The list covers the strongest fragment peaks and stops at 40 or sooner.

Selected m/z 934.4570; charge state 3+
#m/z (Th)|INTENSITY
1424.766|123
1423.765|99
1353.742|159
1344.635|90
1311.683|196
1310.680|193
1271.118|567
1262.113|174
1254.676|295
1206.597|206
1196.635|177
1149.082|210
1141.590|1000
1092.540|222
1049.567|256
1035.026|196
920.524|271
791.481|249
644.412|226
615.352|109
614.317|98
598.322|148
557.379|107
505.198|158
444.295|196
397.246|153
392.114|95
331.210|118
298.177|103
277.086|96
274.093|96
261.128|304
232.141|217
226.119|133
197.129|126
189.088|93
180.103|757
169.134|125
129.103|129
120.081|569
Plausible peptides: {"IM[+15.9949]EDLDTN[+0.9840]GDKELNFEEFSILVGR": 0.90}
Modified residues: oxidation on M2 and deamidation on N8
Chemical formula: C121H189N29O45S
Intensity explained: 62%
Cleavages seen: 17 of 23
Precursor neutral mass: 2800.349 Da
Residues whose order the peaks leave open: T7-E12, G23-R24
Labelled peaks:
Imm-F: 120.081
b2-CH4SO+: 197.129
y2+: 232.141
b2+: 261.128
internal M[+15.9949]E: 277.086
y3+: 331.210
internal M[+15.9949]ED: 392.114
y4+: 444.295
b4+: 505.198
y5+: 557.379
y6+: 644.412
y7+: 791.481
y8+: 920.524
y18++: 1035.026
y9+: 1049.567
y19++: 1092.540
y20++: 1149.082
y10+: 1196.635
y21++: 1206.597
y22-H2O++: 1262.113
y22++: 1271.118
y11+: 1310.680
y11+ isotope: 1311.683
y23++: 1344.635
y12+: 1423.765
y12+ isotope: 1424.766

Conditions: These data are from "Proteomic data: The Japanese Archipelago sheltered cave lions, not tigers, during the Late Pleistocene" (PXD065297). Recorded for this sample: organism: Panthera tigris; material: bone; setting: modern museum specimen; extract: ammonium bicarbonate extraction, trypsin digestion. The sample was digested using trypsin. Peptides were fragmented with HCD and the spectra were recorded on Orbitrap Exploris 480.